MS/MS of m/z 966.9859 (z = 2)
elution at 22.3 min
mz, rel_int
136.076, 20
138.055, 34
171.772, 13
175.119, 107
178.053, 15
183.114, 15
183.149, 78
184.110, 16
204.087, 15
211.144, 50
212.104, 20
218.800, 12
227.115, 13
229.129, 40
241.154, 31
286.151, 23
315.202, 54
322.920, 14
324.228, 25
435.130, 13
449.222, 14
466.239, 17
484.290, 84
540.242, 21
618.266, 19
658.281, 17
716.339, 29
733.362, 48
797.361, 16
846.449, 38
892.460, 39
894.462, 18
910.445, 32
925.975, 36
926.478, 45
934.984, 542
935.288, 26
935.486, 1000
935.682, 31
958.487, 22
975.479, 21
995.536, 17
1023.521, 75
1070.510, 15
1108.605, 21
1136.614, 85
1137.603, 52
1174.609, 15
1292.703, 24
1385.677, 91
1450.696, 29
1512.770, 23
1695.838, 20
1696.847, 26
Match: [Formyl]-VLSRPNAQELPSM[Oxidation]YQR [doubtful, 35%]; else anything else [leaning, 65%]
Observed mass: 1931.957 Da
What each peak is: 136.076 (immonium Y) | 175.119 (y1) | 241.154 (b2) | 286.151 (y2-NH3) | 466.239 (y3) | 484.290 (b4) | 716.339 (y12-H2O++) | 733.362 (y6-CH4SO) | 797.361 (y6) | 846.449 (y7-CH4SO) | 910.445 (y7) | 934.984 (p-CH4SO++) | 935.486 (p-CH4SO++ 13C) | 1023.521 (b9) | 1108.605 (a10) | 1136.614 (b10) | 1385.677 (y12-CH4SO) | 1450.696 (b13-NH3)

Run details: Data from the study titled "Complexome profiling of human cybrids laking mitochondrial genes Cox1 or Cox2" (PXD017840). Sample origin: Homo sapiens. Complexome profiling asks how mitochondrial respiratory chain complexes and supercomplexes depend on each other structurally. Recorded for this sample: run type: fraction series; strain: 143B osteosarcoma-derived cybrid; genotype: lacking mitochondrial MT-CO1 (Cox1); extract: blue-native gel slice, in-gel tryptic digest; fraction: 37. The peptides result from digestion with trypsin. Setup: Q Exactive, HCD.